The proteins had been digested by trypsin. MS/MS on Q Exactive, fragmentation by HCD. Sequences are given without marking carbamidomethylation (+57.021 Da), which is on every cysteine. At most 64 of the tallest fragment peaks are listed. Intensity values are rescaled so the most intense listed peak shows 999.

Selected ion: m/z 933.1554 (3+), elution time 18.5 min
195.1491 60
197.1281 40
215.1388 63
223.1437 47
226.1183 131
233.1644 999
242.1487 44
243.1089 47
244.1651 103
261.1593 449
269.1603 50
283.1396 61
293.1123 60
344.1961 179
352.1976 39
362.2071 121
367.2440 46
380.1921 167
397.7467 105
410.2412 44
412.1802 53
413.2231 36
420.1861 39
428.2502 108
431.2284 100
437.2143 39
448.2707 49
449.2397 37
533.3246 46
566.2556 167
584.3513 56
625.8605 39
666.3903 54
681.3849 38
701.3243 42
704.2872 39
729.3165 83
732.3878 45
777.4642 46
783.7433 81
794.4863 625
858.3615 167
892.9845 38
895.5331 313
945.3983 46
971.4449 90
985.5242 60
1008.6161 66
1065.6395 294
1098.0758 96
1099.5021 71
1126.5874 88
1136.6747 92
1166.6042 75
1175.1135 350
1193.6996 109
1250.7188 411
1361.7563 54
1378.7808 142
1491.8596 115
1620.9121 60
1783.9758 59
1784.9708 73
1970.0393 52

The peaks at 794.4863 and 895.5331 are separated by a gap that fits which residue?
gap=101.0468; residue=threonine (T); residue mass=101.0477

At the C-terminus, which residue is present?
Lysine (K).

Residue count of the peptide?
Its length is 27 residues.

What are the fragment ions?
244.17 y2 +PK, 428.25 y4 +PS, 584.35 y5 +R, 794.49 y7 +PL, 397.75 y7 2+, 895.53 y8 +T, 448.27 y8 2+, 1008.62 y9 +L, 1065.64 y10 +G, 533.32 y10 2+, 1136.67 y11 +A, 1193.70 y12 +G, 1250.72 y13 +G, 625.86 y13 2+, 1378.78 y14 +Q, 1491.86 y15 +L, 1620.91 y16 +E, 1783.98 y17 +Y, 1970.04 y19 +GE, 985.52 y19 2+, 1098.08 y21 2+ +PQ, 1126.59 y22 2+ +G, 1175.11 y23 2+ +P, 261.16 b2 +FI, 362.21 b3 +T, 449.24 b4 +S, 410.24 y4-H2O, 777.46 y7-NH3, 1361.76 y14-NH3, 681.38 y14-NH3 2+, 1166.60 y23-NH3 2+, 344.20 b3-H2O, 431.23 b4-H2O, 233.16 a2, 197.13 internal-IT-H2O, 215.14 internal-IT, 226.12 internal-PQ, 242.15 internal-LQ, 243.11 internal-QGG, 283.14 internal-GPQ, 293.11 internal-EY, 367.24 internal-PLR, 380.19 internal-PGPQ, 412.18 internal-PQGE, 437.21 internal-PGPQG, 566.26 internal-PGPQGE, 704.29 internal-PQGEYE, 1784.97 y17 isotope

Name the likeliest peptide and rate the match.
#1 FITSPGPQGEYELQGGAGLTPLRPSPK (99%)

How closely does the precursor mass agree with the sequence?
By calculation the m/z is 933.1555, which means an error of -0.1 ppm.

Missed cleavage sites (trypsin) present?
None.